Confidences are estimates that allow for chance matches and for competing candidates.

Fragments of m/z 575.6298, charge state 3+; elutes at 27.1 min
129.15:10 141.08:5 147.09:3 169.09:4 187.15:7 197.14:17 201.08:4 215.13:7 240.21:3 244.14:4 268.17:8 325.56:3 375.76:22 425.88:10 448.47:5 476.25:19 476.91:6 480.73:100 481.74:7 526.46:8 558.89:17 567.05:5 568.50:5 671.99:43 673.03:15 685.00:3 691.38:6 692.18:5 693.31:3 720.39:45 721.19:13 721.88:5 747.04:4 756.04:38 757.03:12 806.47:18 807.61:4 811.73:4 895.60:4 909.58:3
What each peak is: 558.89: y10(2+); 671.99: y12(2+) +PE; 720.39: y13(2+) +P; 756.04: y14(2+) +A; 806.47: y15(2+) +T; 215.13: b2 +LT; 197.14: b2-H2O; 268.17: b3-H2O; 187.15: a2; 480.73: b9(2+) or y13(3+)
Possible identities:
#1 LTAPPEPRPSASSMQR, 90%
Mods: none
Theoretical neutral mass: 1723.8676 Da
Explained intensity: 60%
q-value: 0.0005
Protein: Spectrin beta chain (Sptbn4, Q8VIE5)
Residues: 1856-1871
Neutral mass: 1723.868 Da

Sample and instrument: Organism: Mus musculus. Sample details: strain: Swiss; material: brain synaptic membrane fraction; time: postnatal day 15; extract: immunoprecipitation, on-bead tryptic digest. For digestion, trypsin was used. Fragmentation was carried out by HCD, with Orbitrap Fusion Lumos as the instrument. Fragment tolerance: 0.5 m/z.